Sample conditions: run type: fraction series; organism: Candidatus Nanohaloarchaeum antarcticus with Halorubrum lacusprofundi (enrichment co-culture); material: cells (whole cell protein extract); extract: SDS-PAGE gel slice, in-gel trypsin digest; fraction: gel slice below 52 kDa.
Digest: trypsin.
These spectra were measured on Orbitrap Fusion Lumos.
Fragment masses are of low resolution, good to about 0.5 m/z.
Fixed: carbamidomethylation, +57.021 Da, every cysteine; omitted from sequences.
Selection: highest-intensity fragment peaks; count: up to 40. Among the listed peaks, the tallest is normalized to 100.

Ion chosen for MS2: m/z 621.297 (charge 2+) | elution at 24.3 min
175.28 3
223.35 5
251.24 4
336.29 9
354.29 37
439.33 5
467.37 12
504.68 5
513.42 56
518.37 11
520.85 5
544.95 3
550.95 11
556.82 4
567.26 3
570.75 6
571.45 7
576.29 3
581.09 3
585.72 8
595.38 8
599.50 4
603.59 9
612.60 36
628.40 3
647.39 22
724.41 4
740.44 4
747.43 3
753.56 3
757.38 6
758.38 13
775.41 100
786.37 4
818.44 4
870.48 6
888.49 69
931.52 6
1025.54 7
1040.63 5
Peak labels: [(175.28, "y1+"), (518.37, "y4+"), (647.39, "y5+"), (775.41, "y6+"), (888.49, "y7+"), (1025.54, "y8+"), (513.42, "y8++"), (570.75, "y9++"), (354.29, "b3+"), (467.37, "b4+"), (595.38, "b5+"), (724.41, "b6+"), (757.38, "y6-H2O+"), (758.38, "y6-NH3+"), (870.48, "y7-H2O+"), (336.29, "b3-H2O+"), (439.33, "a4+"), (612.60, "prec-H2O++")]
Likeliest peptide: TDHIQENTQR
ID confidence: 99%
Modified residues: none | Theoretical neutral mass: 1240.5796 Da | Matched intensity: 80% | Backbone bonds with an ion: 7 of 9 | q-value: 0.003 | Measured neutral mass: 1240.579 Da | Peptide ends: one end was not made by the enzyme